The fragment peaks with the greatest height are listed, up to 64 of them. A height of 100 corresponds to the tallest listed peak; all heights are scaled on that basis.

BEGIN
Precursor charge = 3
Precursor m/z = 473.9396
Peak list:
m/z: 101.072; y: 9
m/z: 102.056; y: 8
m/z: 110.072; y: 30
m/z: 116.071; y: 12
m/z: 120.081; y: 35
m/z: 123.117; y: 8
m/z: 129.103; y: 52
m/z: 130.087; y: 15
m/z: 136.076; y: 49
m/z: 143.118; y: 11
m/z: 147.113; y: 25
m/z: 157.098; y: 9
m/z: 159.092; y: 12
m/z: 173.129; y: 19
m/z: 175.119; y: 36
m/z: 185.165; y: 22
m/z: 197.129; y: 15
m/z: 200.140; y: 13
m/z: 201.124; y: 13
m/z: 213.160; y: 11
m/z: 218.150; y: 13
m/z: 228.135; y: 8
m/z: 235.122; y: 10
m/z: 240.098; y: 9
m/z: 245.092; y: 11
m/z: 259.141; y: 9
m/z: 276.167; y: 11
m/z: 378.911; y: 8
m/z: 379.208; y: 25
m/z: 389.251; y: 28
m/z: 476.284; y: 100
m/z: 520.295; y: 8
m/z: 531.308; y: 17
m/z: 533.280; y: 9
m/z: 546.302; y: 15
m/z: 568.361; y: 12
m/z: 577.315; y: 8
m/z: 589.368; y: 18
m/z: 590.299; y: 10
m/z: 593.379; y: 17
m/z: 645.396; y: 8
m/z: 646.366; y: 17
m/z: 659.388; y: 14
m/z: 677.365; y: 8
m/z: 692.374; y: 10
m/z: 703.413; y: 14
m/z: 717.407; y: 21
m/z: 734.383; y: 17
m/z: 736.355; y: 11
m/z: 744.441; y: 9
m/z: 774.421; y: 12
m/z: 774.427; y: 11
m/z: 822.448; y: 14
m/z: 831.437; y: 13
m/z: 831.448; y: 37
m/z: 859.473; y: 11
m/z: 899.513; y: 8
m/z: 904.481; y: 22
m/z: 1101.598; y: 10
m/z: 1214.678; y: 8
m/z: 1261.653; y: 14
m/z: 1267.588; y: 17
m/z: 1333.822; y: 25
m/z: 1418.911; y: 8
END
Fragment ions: imm Q at 101.072; imm H at 110.072; y1 at 175.119; y2-NH3 at 259.141; y2 at 276.167; b3 at 379.208; y3 at 389.251; y4 at 476.284; b5 at 533.280; y5 at 589.368; b6 at 646.366; y6 at 703.413; b7 at 717.407; b8 at 831.448
Best match: LQHPGLANISLTR - high, 99%
Formula: C62H106N20O18
Error: -1.7 ppm
Share of listed intensity explained: 33%
Bond coverage: 9 of 12
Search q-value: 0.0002
Source protein: Tetratricopeptide repeat protein (Tb10.70.5350, Q38C06)
Measured neutral mass: 1418.797 Da

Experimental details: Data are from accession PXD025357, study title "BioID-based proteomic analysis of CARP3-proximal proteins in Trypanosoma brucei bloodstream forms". This sample is of Trypanosoma brucei origin. Experimental condition: material: cells; time: bloodstream form. The enzyme used for digestion was trypsin. Instrument = Q Exactive. Multiply charged fragments may be listed at their singly charged m/z, since the data were charge-deconvoluted.